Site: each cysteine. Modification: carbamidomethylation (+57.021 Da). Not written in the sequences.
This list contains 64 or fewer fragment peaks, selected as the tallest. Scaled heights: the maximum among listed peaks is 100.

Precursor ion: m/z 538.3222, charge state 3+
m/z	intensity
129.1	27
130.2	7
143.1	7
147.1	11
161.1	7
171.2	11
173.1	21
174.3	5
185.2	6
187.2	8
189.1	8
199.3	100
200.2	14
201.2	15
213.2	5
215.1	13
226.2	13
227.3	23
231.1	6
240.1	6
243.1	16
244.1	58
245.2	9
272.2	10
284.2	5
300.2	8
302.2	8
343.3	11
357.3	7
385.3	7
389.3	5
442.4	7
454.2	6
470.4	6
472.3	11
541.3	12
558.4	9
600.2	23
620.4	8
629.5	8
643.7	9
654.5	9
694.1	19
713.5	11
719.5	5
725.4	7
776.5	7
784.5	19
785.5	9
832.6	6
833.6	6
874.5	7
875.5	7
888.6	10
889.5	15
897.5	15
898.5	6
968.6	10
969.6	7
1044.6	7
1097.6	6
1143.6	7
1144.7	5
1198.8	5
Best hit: IITSTEALALKEVPK - confident
Mods: none
Formula: C73H129N17O23
Calculated monoisotopic mass: 1611.9447 Da
Error: +0.0 ppm
Bond coverage: 12 of 14
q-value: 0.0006
Precursor neutral mass: 1611.945 Da
Marked peaks: 147.1 y1, 244.1 y2, 343.3 y3, 472.3 y4, 713.5 y6, 357.3 y6^2+, 784.5 y7, 897.5 y8, 968.6 y9, 1097.6 y10, 1198.8 y11, 643.7 y12^2+, 694.1 y13^2+, 227.3 b2, 129.1 y1-H2O, 226.2 y2-H2O, 454.2 y4-H2O, 199.3 a2, 300.2 a3 or y8^3+, 600.2 y11^2+ or y5, 785.5 y7 M+1, 898.5 y8 M+1, 969.6 y9 M+1

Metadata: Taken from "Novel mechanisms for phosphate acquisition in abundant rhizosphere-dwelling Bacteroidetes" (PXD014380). The sample analysed here came from Flavobacterium sp. 316. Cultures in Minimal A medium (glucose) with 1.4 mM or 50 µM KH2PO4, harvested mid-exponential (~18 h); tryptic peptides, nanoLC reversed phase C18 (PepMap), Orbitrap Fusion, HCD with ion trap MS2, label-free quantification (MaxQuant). Proteolysis: trypsin. Mass spectrometer used: Orbitrap Fusion ETD. MS2 resolution: low (0.5 m/z tolerance).